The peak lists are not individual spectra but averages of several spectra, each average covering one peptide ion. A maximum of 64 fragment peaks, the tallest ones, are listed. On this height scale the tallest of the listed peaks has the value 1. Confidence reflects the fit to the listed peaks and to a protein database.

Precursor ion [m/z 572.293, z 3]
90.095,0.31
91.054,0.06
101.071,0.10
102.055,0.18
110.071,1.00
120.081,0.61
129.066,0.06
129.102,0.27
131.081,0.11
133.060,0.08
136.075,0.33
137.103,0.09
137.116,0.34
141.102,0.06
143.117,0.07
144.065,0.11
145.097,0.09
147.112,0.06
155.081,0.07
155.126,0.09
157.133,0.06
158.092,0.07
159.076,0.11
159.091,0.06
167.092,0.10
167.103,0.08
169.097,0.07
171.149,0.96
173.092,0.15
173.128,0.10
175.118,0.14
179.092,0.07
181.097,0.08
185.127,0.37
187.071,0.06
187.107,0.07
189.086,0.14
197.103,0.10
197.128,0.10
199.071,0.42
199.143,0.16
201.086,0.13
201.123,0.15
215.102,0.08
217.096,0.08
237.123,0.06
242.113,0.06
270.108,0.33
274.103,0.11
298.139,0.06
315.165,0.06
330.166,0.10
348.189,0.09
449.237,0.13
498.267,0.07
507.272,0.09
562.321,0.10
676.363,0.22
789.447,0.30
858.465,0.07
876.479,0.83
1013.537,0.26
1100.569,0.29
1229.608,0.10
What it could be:
1. VVDTAESHSLNLTYR(+10.01) - 99%
Modifications: a heavy SILAC label on R15 | Theoretical neutral mass: 1713.8561 Da | Matched intensity: 57% | From protein: Endoribonuclease YbeY (ybeY, P0A898)
Marked peaks:
y1	185.127
y2	348.189
y3	449.237
y4	562.321
y5	676.363
y6	789.447
y7	876.479
y8	1013.537
y8 2+	507.272
y9	1100.569
y10	1229.608
b2	199.143
y7-H2O	858.465
y8-H2O 2+	498.267
a2	171.149
int(TA-CO)	145.097
int(TA-H2O)	155.081
int(TA)	173.092
int(SL-CO)	173.128
int(VD-CO)	187.107
int(AE)	201.086
int(SL)	201.123
int(VD)	215.102
int(SLN)	315.165
imm E	102.055
imm H	110.071
imm Y	136.075

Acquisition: Sample from Escherichia coli. Precursors were fragmented using HCD.